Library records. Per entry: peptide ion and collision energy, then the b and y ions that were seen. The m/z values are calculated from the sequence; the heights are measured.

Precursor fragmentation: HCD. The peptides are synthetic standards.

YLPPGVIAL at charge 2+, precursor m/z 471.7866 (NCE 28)
132.102 : 100 y(1)
203.139 : 68 y(2)
277.155 : 18 b(2)
569.366 : 12 y(6)
627.350 : 76 b(6)
666.419 : 54 y(7)
740.434 : 33 b(7)
811.471 : 30 b(8)

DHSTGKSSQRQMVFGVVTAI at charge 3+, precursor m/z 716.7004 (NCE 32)
132.102 : 31 y(1)
203.139 : 22 y(2)
253.093 : 27 b(2)
304.187 : 7 y(3)
340.125 : 10 b(3)
672.310 : 11 b(12)^2
721.844 : 20 b(13)^2
795.378 : 14 b(14)^2
823.889 : 84 b(15)^2
873.423 : 100 b(16)^2
922.957 : 24 b(17)^2
973.481 : 12 b(18)^2
1009.000 : 7 b(19)^2

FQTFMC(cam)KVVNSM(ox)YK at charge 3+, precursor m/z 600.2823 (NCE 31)
147.113 : 19 y(1)
276.134 : 85 b(2)
310.176 : 15 y(2)
377.182 : 14 b(3)
457.212 : 5 y(3)
492.763 : 5 y(8)^2
524.250 : 2 b(4)
544.244 : 18 y(4)
572.778 : 27 y(9)^2
638.298 : 35 y(10)^2
655.291 : 2 b(5)
658.286 : 39 y(5)
671.818 : 1 b(11)^2
711.833 : 27 y(11)^2
757.355 : 52 y(6)
762.356 : 100 y(12)^2
826.386 : 9 y(13)^2
856.423 : 32 y(7)
984.518 : 16 y(8)
1042.485 : 2 b(8)
1144.549 : 11 y(9)
1275.589 : 6 y(10)

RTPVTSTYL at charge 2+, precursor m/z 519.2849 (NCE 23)
132.102 : 27 y(1)
258.156 : 3 b(2)
278.166 : 3 b(5)^2
295.165 : 47 y(2)
321.682 : 1 b(6)^2
372.206 : 7 b(7)^2
396.213 : 4 y(3)
453.738 : 9 b(8)^2
454.277 : 13 b(4)
483.245 : 2 y(4)
555.325 : 12 b(5)
584.293 : 3 y(5)
642.357 : 14 b(6)
743.405 : 100 b(7)
780.414 : 2 y(7)
906.468 : 58 b(8)

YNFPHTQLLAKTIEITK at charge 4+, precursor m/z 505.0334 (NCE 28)
147.113 : 16 y(1)
248.160 : 14 y(2)
278.114 : 49 b(2)
302.189 : 2 y(5)^2
352.713 : 2 y(6)^2
361.245 : 9 y(3)
416.761 : 11 y(7)^2
425.182 : 2 b(3)
452.279 : 11 y(8)^2
490.287 : 18 y(4)
499.300 : 74 y(13)^3
508.821 : 14 y(9)^2
531.651 : 100 y(14)^3
565.363 : 9 y(10)^2
580.673 : 53 y(15)^3
603.371 : 17 y(5)
618.688 : 35 y(16)^3
629.392 : 5 y(11)^2
679.916 : 24 y(12)^2
704.419 : 35 y(6)
748.446 : 37 y(13)^2
796.972 : 59 y(14)^2
832.514 : 11 y(7)
903.551 : 13 y(8)

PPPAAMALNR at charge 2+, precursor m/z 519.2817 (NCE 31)
175.119 : 4 y(1)
195.113 : 6 b(2)
402.246 : 2 y(3)
422.229 : 26 y(8)^2
470.755 : 100 y(9)^2
473.283 : 4 y(4)
604.324 : 6 y(5)
636.317 : 1 b(7)
675.361 : 12 y(6)
746.398 : 13 y(7)
843.451 : 54 y(8)
940.503 : 11 y(9)

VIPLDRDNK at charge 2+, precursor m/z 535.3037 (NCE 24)
147.113 : 1 y(1)
213.160 : 10 b(2)
261.156 : 6 y(2)
310.213 : 1 b(3)
429.227 : 100 y(7)^2
485.769 : 2 y(8)^2
532.284 : 2 y(4)
647.311 : 1 y(5)
760.395 : 1 y(6)
809.452 : 3 b(7)
857.448 : 35 y(7)
923.495 : 1 b(8)